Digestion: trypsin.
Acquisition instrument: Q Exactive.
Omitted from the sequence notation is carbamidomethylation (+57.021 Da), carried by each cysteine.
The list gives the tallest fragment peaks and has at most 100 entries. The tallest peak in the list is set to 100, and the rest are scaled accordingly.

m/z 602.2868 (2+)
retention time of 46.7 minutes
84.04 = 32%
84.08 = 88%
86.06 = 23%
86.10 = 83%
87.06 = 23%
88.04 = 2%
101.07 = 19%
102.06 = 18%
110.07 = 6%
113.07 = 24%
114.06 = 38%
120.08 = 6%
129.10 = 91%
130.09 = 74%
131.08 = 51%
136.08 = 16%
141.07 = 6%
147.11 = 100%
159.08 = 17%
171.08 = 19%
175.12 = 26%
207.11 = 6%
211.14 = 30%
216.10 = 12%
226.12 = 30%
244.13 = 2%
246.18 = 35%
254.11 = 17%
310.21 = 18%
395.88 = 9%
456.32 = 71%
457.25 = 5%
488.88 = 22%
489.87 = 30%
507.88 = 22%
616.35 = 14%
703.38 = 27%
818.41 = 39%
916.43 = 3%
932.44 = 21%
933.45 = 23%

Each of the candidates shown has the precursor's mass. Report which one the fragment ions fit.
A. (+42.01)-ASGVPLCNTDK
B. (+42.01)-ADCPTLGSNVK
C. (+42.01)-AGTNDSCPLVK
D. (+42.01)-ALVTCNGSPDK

(+42.01)-AGTNDSCPLVK, listed as C. Totals of matched b and y ions: 2 for A, 3 for B, 9 for C and 2 for D.

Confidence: 0.99
Annotation: 147.11: y1; 246.18: y2; 456.32: y4; 616.35: y5; 703.38: y6; 818.41: y7; 932.44: y8; 114.06: b1; 171.08: b2; 129.10: y1-H2O; 130.09: y1-NH3; 254.11: b3-H2O; 86.06: a1; 244.13: a3; 131.08: int(GT-CO); 141.07: int(GT-H2O); 159.08: int(GT); 211.14: int(PL); 216.10: int(TN); 310.21: int(PLV); 84.08: imm(K-NH3); 86.10: imm(L/I); 87.06: imm(N); 88.04: imm(D); 933.45: y8 M+1